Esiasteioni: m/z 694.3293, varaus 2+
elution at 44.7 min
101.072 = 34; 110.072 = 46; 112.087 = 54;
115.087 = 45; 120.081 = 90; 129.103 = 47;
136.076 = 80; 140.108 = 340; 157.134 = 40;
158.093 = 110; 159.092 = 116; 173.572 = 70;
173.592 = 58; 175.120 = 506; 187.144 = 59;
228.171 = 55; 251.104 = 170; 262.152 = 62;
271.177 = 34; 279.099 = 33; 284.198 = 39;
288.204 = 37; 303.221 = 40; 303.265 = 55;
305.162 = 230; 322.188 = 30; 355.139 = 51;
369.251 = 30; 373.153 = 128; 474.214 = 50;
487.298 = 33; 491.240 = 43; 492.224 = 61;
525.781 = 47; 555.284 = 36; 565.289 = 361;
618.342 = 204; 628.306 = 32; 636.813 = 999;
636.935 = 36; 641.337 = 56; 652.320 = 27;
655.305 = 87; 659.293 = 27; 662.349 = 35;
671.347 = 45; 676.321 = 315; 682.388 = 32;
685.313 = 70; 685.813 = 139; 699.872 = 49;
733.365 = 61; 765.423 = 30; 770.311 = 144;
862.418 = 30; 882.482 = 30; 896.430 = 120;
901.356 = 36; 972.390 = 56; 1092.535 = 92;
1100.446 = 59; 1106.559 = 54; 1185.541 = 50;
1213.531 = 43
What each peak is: 175.120 [y1 +R]; 288.204 [y2 +L]; 487.298 [y4 +AQ]; 618.342 [y5 +M]; 733.365 [y6 +D]; 896.430 [y7 +Y]; 555.284 [y9(2+) +GR]; 636.813 [y10(2+) +Y]; 279.099 [b2 +DY]; 492.224 [b4 +GR]; 770.311 [b6 +YD]; 901.356 [b7 +M]; 972.390 [b8 +A]; 1100.446 [b9 +Q]; 1213.531 [b10 +L]; 158.093 [y1-NH3]; 271.177 [y2-NH3]; 1092.535 [y9-NH3]; 628.306 [y10-NH3(2+)]; 474.214 [b4-H2O]; 251.104 [a2]; 1185.541 [a10]; 685.313 [precursor-H2O(2+)]; 685.813 [precursor-NH3(2+)]; 101.072 [immonium Q]; 112.087 [immonium R-NH3]; 136.076 [immonium Y]
What it could be:
- DYGRYDMAQLR | high
PTMs: none
Calculated mass: 1386.6350 Da
Backbone bonds with an ion: 9 of 10
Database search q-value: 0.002
Precursor neutral mass: 1386.644 Da

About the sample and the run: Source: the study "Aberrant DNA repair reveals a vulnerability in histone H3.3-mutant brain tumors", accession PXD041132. Biological source: Homo sapiens. Experimental condition: strain: U2OS; material: cells (histone gel bands from total extract). Digestion enzyme: trypsin. Fragmentation was carried out by HCD, with Q Exactive HF as the instrument.